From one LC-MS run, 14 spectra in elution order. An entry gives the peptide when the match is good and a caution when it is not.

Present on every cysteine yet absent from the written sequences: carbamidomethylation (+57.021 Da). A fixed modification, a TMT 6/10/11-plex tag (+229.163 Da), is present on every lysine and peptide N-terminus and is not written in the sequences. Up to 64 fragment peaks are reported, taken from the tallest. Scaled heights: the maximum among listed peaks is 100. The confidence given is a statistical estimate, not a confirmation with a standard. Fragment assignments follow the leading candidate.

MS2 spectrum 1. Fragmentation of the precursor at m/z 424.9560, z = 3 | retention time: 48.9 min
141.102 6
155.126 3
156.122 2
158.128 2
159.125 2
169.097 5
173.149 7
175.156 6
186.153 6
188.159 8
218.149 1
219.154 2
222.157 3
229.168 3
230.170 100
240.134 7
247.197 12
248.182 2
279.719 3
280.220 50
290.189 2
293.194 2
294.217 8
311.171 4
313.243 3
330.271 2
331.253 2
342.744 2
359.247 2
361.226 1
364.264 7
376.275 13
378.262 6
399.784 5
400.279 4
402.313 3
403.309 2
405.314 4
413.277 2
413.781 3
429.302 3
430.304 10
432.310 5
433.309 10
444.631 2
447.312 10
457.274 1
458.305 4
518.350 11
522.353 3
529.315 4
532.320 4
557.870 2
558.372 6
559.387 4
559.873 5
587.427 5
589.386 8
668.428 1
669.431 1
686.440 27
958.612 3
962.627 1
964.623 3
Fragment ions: none
Sequences that fit: no reliable match
Precursor neutral mass: 1271.846 Da

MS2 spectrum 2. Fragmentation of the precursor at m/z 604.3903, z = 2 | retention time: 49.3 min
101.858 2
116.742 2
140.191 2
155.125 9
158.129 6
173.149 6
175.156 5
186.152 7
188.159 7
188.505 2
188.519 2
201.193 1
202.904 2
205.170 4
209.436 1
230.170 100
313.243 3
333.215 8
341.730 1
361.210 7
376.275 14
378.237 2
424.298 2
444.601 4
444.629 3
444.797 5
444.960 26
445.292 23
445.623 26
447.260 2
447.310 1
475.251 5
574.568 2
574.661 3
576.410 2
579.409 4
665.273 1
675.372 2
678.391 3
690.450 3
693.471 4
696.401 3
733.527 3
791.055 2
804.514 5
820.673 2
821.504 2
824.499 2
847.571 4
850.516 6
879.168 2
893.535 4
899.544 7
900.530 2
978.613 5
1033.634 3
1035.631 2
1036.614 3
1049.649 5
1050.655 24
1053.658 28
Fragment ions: none
Sequences that fit: none found
Precursor neutral mass: 1206.766 Da

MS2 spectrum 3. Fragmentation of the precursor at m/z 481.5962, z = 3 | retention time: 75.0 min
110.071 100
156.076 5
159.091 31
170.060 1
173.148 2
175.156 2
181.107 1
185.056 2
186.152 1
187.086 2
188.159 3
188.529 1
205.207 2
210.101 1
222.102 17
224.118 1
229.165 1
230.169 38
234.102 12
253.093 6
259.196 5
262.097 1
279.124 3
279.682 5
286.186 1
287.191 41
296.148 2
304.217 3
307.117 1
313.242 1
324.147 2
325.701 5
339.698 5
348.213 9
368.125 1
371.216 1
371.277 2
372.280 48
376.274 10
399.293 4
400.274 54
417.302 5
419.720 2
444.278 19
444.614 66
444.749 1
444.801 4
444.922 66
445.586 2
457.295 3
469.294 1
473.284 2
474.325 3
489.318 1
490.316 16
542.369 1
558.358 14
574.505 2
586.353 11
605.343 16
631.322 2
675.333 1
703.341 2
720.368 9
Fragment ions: none
Sequences that fit: no confident match
Precursor neutral mass: 1441.767 Da

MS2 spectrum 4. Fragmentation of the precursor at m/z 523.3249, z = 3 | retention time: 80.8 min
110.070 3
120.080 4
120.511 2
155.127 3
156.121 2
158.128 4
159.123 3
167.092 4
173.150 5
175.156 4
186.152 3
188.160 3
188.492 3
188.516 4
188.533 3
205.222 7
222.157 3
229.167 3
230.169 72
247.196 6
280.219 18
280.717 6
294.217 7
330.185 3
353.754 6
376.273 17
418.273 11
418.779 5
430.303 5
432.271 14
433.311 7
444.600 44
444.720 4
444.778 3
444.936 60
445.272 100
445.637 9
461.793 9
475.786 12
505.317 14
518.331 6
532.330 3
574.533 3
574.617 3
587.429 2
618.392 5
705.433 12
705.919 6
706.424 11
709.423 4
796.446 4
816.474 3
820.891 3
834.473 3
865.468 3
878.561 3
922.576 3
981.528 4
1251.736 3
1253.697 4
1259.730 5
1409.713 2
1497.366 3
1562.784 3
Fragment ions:
immonium F 120.080
whole tag 230.169
b1(2+) 294.217
y1 376.273
b3(2+) 432.271
b4(2+) 475.786
y2 505.317
b5(2+) 532.330
b1 587.429
y3 618.392
y4 705.433
y4 isotope 706.424
y5-H2O 816.474
y5 834.473
y6 981.528
Sequences that fit:
  KFESLEK, 0.95
PTMs: only the fixed ones; Chemical formula: C64[13C]12H125N12[15N]3O19; Bonds covered: 6 of 6; Precursor neutral mass: 1566.953 Da

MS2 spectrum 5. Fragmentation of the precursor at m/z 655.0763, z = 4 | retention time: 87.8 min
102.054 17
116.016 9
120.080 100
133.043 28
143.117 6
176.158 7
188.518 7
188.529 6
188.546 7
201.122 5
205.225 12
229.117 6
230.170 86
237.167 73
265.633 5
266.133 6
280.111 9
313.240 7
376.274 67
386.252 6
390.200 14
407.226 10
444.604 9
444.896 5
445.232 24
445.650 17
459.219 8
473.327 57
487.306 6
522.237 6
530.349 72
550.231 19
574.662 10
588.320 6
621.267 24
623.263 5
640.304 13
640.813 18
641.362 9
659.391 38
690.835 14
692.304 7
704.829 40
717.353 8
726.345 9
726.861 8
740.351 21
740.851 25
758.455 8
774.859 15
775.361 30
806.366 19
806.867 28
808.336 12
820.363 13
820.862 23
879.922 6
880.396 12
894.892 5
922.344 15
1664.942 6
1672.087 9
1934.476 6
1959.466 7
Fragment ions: none
Sequences that fit: unidentified
Precursor neutral mass: 2616.276 Da
Several fragments fit a peptide of similar m/z: CCAADDKEACFAVEGPK (4+), giving y1 376.274, y2 473.327, y3 530.349, b2 550.231, b3 621.267, y4 659.391, b4 692.304, y5 758.455

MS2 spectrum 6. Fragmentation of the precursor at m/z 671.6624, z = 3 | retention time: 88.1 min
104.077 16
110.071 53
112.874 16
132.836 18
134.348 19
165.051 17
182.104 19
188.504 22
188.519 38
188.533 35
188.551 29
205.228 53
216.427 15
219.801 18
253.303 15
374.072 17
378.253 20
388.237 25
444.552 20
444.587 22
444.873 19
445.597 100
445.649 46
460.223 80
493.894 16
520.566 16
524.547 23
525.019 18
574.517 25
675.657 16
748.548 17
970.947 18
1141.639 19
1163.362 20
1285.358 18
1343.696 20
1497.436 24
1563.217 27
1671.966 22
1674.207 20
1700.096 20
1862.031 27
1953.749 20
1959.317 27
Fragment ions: none
Sequences that fit: unknown
Precursor neutral mass: 2011.965 Da

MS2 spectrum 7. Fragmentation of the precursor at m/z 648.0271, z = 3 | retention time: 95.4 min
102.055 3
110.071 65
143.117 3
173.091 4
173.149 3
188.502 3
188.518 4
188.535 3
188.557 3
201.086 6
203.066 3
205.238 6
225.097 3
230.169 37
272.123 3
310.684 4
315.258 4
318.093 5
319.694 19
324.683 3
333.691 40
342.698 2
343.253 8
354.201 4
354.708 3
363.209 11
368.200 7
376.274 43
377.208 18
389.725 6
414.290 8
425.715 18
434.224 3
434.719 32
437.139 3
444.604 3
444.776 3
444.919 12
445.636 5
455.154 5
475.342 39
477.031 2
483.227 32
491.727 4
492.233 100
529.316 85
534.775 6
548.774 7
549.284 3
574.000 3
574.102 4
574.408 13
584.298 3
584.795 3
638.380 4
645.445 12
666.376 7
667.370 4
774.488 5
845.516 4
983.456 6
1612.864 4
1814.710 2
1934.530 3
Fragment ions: none
Sequences that fit: no peptide assigned
Precursor neutral mass: 1941.059 Da
Several fragments fit a peptide of similar m/z: LADHSDDLAEAVVK (3+), giving y1 376.274, b2 414.290, y2 475.342, b3 529.316, y3 574.408, y4 645.445, b4 666.376, y5 774.488, b7 983.456

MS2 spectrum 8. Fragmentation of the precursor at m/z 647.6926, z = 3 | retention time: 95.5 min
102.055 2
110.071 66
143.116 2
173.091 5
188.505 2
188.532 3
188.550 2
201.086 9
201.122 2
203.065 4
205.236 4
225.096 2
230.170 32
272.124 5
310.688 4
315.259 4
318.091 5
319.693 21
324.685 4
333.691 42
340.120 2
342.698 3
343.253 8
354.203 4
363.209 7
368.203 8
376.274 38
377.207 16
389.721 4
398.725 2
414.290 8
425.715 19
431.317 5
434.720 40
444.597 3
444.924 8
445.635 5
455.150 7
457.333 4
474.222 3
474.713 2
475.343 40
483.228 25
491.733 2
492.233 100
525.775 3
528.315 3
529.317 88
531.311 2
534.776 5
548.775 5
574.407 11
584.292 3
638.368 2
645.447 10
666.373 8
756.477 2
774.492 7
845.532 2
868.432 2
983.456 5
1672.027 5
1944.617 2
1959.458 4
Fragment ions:
immonium E 102.055
immonium H 110.071
AE-CO internal 173.091
AE internal 201.086
SD internal 203.065
HS internal 225.096
whole tag 230.170
AEA internal 272.124
a1 315.259
SDD internal 318.091
b4-H2O(2+) 324.685
b4(2+) 333.691
DHS internal 340.120
b1 343.253
b5-H2O(2+) 368.203
y1 376.274
b5(2+) 377.207
b2 414.290
b6-H2O(2+) 425.715
b6(2+) 434.720
DHSD internal 455.150
y2-H2O 457.333
y2 475.343
b7-H2O(2+) 483.228
b7(2+) 492.233
y8-H2O(2+) 528.315
b3 529.317
b8(2+) 548.775
y3 574.407
b9(2+) 584.292
y4 645.447
b4 666.373
y5-H2O 756.477
y5 774.492
y6 845.532
b6 868.432
b7 983.456
Sequences that fit:
  LADHSDDLAEAVVK, 0.99
PTMs: only the fixed ones; Chemical formula: C79[13C]8H143N19[15N]2O28; Bonds covered: 13 of 13; Precursor neutral mass: 1940.056 Da

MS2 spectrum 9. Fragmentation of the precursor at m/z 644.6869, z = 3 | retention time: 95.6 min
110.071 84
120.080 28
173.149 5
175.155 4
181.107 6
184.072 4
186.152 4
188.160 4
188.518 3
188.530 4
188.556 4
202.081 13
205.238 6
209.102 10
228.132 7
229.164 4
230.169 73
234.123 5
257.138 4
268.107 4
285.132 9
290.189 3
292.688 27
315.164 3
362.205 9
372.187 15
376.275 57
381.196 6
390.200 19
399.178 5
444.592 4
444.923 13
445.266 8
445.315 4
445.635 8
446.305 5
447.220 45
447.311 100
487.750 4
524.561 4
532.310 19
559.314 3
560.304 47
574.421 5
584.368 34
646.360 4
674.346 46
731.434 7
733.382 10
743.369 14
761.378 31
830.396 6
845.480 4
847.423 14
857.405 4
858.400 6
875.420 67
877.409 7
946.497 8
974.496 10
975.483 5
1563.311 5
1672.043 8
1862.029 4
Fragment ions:
immonium H 110.071
immonium F 120.080
HA-CO internal 181.107
NS-H2O internal 184.072
NS internal 202.081
HA internal 209.102
LN internal 228.132
whole tag 230.169
FH-CO internal 257.138
FH internal 285.132
y3(2+) 292.688
LNS internal 315.164
a1 362.205
GLNS internal 372.187
y1 376.275
b1 390.200
NFH internal 399.178
b2 447.220
y2 447.311
a3 532.310
b3 560.304
y3 584.368
a4 646.360
b4 674.346
y4 731.434
a5 733.382
b11(2+) 743.369
b5 761.378
y5 845.480
a6 847.423
b6-H2O 857.405
b6-NH3 858.400
b6 875.420
a7 946.497
b7 974.496
b7 isotope 975.483
Sequences that fit:
  CGLNSNVLNFHAK, 0.99
PTMs: only the fixed ones; Chemical formula: C79[13C]8H140N22[15N]2O23S; Bonds covered: 12 of 12; Precursor neutral mass: 1931.039 Da

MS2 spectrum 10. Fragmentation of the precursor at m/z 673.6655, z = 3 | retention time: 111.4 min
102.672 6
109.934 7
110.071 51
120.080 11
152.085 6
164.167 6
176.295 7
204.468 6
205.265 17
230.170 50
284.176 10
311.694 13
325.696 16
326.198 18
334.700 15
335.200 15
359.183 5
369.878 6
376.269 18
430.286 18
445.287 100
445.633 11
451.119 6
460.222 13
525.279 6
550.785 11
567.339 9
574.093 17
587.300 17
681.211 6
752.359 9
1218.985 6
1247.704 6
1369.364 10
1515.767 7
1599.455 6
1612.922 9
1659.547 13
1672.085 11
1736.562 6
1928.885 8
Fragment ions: none
Sequences that fit: none found
Precursor neutral mass: 2017.975 Da

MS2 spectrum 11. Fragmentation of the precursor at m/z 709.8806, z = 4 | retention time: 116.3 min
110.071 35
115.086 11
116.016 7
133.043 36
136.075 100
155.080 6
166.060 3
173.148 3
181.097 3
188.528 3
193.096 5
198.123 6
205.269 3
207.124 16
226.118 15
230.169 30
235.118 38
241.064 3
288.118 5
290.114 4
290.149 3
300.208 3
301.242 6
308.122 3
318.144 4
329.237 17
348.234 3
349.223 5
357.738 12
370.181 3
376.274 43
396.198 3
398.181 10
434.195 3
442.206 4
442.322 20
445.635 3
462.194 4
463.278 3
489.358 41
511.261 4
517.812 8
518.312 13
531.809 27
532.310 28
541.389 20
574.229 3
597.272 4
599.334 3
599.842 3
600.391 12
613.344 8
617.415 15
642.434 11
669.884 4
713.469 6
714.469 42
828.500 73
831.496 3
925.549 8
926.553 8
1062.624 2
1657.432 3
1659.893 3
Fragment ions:
immonium H 110.071
immonium C(cam) 133.043
immonium Y 136.075
PG internal 155.080
PQ-CO internal 198.123
PH-CO internal 207.124
PQ internal 226.118
whole tag 230.169
PH internal 235.118
TAD internal 288.118
GYS-H2O internal 290.114
a1 301.242
GYS internal 308.122
PGY internal 318.144
b1 329.237
y4-NH3(2+) 349.223
y4(2+) 357.738
y1 376.274
PHY internal 398.181
b2 442.322
PGYSG internal 462.194
y2 489.358
PHYI internal 511.261
b8(2+) 531.809
b8(2+) isotope 532.310
b3 541.389
y3-NH3 600.391
b9(2+) 613.344
y3 617.415
b4 642.434
b10(2+) 669.884
b5 713.469
y4 714.469
b6 828.500
b7 925.549
b7 isotope 926.553
Sequences that fit:
  VLVTADPHYIPGYSGYCPQLK, 0.99
PTMs: only the fixed ones; Chemical formula: C126[13C]8H204N28[15N]2O35S; Bonds covered: 14 of 20; Precursor neutral mass: 2835.493 Da

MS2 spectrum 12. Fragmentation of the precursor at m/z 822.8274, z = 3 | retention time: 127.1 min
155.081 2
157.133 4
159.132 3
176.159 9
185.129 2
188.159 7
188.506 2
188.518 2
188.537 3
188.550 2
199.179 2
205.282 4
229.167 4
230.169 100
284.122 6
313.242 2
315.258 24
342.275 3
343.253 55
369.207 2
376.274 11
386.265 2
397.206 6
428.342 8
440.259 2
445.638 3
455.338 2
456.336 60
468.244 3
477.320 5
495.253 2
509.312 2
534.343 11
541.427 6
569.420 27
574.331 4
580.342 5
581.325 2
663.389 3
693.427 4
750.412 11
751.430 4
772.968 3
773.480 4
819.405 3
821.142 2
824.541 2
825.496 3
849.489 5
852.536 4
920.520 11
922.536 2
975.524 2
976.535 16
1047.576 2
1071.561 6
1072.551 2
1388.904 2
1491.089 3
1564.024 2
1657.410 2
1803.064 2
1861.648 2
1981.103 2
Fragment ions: none
Sequences that fit: unidentified
Precursor neutral mass: 2465.460 Da

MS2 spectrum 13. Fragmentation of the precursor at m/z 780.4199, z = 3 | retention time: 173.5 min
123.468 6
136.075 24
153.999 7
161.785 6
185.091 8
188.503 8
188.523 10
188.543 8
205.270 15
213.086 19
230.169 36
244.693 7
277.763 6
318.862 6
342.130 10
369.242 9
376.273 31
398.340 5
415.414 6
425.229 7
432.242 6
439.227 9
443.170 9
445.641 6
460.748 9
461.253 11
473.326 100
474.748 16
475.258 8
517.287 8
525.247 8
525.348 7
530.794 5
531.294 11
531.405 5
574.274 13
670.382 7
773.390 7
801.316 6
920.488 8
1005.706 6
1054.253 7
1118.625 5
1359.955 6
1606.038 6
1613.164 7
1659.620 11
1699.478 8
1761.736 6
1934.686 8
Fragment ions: none
Sequences that fit: unidentified
Precursor neutral mass: 2338.238 Da

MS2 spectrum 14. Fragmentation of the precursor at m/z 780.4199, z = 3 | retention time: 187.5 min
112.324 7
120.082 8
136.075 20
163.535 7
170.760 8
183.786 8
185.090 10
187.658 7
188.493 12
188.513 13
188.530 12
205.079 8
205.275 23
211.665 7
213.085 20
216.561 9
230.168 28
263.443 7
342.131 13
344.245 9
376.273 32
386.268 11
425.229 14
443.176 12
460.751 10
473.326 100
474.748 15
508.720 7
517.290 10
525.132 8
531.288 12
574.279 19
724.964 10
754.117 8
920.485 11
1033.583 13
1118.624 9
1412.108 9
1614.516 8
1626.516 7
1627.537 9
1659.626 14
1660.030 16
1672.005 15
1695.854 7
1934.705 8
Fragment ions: none
Sequences that fit: no confident match
Precursor neutral mass: 2338.238 Da

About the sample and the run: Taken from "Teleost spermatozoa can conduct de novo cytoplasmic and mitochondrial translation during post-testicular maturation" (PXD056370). The sample analysed here came from Sparus aurata. FACS-isolated cells or sperm lysed in SDS; FASP tryptic digestion; TMT 6-plex (whole cell) or 10-plex (nuclear) labelling; SCX or high-pH RP fractionation; nanoLC-MS/MS on LTQ-Orbitrap XL (CID/HCD) or Orbitrap Fusion Lumos (SPS-MS3). Protease for the digest: trypsin. Method used for fragmentation: HCD.